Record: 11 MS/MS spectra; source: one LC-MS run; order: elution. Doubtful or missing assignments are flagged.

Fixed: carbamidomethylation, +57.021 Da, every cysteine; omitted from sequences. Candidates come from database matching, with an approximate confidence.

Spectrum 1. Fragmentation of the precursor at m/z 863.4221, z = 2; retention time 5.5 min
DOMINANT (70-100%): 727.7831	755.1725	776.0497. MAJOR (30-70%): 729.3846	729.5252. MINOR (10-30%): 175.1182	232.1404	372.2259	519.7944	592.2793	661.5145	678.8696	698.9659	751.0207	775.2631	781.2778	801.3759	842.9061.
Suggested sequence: no reliable match

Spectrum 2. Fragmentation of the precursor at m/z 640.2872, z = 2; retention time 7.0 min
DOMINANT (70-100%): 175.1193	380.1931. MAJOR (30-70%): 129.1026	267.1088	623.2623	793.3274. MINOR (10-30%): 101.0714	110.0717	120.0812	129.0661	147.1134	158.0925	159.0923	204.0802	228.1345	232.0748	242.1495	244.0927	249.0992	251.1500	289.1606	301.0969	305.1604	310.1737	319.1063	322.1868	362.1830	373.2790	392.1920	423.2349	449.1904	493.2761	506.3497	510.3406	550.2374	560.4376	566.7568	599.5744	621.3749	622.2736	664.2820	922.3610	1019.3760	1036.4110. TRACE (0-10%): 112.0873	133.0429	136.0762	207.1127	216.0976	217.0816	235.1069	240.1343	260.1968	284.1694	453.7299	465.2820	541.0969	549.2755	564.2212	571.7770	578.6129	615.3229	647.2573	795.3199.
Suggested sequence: no confident match

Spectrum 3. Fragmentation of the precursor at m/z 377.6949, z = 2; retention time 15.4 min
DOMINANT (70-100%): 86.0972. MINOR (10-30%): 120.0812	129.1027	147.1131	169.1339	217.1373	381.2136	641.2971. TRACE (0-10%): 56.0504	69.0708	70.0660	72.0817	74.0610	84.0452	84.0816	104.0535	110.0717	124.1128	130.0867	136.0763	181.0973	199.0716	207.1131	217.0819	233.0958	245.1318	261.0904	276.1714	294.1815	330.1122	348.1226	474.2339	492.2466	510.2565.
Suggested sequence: not identified

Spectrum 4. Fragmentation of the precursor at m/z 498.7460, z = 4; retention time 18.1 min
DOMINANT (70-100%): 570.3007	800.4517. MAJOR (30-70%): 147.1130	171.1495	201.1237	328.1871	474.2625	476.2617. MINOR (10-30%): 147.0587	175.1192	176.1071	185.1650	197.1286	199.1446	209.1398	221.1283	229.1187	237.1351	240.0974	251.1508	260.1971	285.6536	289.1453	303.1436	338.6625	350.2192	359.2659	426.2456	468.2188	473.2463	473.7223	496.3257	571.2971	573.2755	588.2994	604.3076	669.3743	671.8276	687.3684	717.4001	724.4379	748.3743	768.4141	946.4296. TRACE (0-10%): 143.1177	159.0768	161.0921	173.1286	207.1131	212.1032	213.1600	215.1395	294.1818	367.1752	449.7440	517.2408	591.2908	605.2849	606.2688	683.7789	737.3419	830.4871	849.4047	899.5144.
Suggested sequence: unassigned

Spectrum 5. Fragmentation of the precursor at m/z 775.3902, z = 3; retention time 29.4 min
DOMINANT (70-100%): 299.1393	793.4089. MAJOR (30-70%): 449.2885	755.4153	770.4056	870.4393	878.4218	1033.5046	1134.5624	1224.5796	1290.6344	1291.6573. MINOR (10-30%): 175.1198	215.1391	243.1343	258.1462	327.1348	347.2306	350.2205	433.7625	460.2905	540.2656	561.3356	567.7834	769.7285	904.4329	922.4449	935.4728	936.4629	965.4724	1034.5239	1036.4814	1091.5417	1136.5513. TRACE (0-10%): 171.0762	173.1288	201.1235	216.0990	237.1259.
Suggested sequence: unidentified

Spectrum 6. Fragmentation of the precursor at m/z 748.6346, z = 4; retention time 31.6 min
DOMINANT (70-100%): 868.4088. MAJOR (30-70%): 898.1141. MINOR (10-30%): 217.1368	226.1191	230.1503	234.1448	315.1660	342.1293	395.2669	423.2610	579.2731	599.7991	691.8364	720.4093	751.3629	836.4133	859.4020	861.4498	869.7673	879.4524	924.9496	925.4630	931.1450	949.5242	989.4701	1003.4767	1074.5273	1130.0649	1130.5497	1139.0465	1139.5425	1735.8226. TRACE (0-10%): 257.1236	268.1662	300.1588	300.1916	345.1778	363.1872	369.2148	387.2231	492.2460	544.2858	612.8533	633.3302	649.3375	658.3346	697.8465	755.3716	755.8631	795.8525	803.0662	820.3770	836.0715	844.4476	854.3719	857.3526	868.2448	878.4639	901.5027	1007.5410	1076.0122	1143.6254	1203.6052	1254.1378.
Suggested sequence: no peptide assigned

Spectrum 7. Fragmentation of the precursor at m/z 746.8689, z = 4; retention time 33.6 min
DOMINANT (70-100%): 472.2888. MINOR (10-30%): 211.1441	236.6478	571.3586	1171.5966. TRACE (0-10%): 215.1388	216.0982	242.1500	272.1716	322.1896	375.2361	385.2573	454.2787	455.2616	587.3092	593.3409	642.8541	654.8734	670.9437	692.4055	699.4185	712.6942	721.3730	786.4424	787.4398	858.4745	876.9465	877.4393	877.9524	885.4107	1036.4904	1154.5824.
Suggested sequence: NQTSSDTQITHAGEQPSLSVSTQDISPR (confidence 55%)
Ions assigned:
215.1388	int IT
236.6478	y4²⁺
242.1500	int QI
272.1716	y2
454.2787	y4-H2O
455.2616	y4-NH3
472.2888	y4
587.3092	y5
877.4393	y17-H2O²⁺

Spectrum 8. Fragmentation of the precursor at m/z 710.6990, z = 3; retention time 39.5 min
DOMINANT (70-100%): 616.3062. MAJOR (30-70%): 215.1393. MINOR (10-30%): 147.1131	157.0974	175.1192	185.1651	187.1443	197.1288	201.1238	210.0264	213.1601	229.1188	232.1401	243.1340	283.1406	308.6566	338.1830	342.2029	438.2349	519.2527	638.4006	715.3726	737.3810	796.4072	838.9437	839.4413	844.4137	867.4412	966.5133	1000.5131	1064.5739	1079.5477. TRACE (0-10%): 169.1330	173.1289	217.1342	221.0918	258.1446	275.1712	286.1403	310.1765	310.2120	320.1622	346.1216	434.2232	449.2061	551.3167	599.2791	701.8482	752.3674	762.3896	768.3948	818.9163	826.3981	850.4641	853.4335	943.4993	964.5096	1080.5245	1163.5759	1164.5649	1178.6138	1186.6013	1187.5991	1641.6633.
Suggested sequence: not identified

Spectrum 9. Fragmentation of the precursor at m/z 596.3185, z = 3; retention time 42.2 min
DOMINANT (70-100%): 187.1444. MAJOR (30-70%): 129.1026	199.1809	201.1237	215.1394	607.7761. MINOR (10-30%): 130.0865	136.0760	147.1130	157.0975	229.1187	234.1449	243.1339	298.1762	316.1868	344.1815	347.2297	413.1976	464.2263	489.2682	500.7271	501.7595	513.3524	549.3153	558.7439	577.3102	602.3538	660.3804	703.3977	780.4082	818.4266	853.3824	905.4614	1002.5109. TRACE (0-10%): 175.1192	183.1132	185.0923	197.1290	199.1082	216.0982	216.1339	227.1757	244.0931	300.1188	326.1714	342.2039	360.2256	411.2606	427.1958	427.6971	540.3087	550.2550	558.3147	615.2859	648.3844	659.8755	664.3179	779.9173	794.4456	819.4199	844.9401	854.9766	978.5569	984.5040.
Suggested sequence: no peptide assigned

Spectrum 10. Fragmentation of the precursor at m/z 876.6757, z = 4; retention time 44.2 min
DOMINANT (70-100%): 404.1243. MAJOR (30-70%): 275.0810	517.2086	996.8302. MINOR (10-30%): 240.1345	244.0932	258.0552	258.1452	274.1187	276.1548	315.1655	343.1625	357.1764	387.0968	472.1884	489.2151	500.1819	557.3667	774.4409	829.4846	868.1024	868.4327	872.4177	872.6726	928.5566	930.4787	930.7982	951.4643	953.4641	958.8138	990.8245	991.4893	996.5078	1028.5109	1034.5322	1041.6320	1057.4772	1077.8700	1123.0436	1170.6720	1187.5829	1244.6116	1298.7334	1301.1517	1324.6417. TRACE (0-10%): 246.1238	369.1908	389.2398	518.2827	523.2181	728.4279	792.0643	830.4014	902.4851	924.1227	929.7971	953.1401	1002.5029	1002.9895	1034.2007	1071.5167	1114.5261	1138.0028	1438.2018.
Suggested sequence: no reliable match

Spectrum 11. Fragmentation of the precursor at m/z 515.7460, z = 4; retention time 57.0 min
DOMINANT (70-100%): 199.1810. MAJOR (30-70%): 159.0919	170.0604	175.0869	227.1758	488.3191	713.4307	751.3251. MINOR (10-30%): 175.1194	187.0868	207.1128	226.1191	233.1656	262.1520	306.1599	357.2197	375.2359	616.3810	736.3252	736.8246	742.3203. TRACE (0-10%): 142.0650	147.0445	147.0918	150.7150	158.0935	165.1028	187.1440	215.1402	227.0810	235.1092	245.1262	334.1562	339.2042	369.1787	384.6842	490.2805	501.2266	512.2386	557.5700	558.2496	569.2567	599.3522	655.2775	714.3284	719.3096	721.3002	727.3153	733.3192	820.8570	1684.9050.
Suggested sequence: not identified

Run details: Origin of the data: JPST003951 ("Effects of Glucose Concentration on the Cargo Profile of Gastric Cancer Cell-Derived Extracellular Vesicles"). The material is from Mus musculus. Experimental condition: strain: GAN-KP gastric cancer cells; material: extracellular vesicles from conditioned medium. Cleaved with trypsin. The mass spectrometer used for acquisition was Q Exactive.